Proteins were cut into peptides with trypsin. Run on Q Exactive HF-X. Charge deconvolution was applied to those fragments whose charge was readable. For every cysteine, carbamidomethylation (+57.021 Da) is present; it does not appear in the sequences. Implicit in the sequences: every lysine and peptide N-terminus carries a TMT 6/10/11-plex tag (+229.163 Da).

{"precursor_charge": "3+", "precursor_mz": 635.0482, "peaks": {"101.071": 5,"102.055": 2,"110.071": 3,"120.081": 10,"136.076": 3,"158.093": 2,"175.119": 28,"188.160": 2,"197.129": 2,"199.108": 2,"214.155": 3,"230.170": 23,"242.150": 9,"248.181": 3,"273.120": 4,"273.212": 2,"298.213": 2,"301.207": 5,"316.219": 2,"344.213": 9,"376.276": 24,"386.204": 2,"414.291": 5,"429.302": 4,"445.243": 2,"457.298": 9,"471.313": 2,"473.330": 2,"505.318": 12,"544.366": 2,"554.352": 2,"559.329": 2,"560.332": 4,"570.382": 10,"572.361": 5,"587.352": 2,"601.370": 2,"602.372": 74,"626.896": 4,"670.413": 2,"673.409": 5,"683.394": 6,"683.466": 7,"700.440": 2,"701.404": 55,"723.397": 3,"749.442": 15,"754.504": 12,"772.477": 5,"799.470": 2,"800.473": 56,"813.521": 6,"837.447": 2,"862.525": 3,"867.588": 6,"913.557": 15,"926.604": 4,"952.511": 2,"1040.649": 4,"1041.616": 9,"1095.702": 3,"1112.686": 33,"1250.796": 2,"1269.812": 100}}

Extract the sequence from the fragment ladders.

At charge 3+, a precursor m/z of 635.0482 gives a neutral mass of 1902.123 Da.

y ions read from the C-terminal end; the starting point is water plus a proton (19.018):
y1 376.276: +357.258 = K(+229.16)
y2 505.318: +129.042 = E
y3 602.372: +97.054 = P
y4 749.442: +147.070 = F
y5 862.525: +113.083 = L/I
Gap from the last y ion to MH+: 1040.61 = a gap, left open

Start at 1.007 (a proton) and follow the b series from the N-terminus:
b1 301.207: +300.200 = A with the terminal +229.16
b2 414.291: +113.084 = L/I
b3 471.313: +57.022 = G
b4 572.361: +101.048 = T
b5 701.404: +129.043 = E
b6 800.473: +99.069 = V
b7 913.557: +113.084 = L/I
b8 1041.616: +128.059 = Q

Record: peptide ALGTEVIQLFPEK, matched; mass 1902.123 Da, calculated. The steps do not tell L from I, so the letters chosen there are not shown by the ladders.

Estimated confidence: 0.99
What each peak is: 376.28 (y1); 505.32 (y2); 602.37 (y3); 749.44 (y4); 862.53 (y5); 301.21 (b1); 414.29 (b2); 471.31 (b3); 572.36 (b4); 701.40 (b5); 800.47 (b6); 913.56 (b7); 1041.62 (b8); 554.35 (b4-18); 683.39 (b5-18); 273.21 (a1); 544.37 (a4); 673.41 (a5); 772.48 (a6); 214.16 (int IQ-28); 242.15 (int IQ); 101.07 (Imm-Q); 102.06 (Imm-E); 120.08 (Imm-F); 230.17 (tag ion)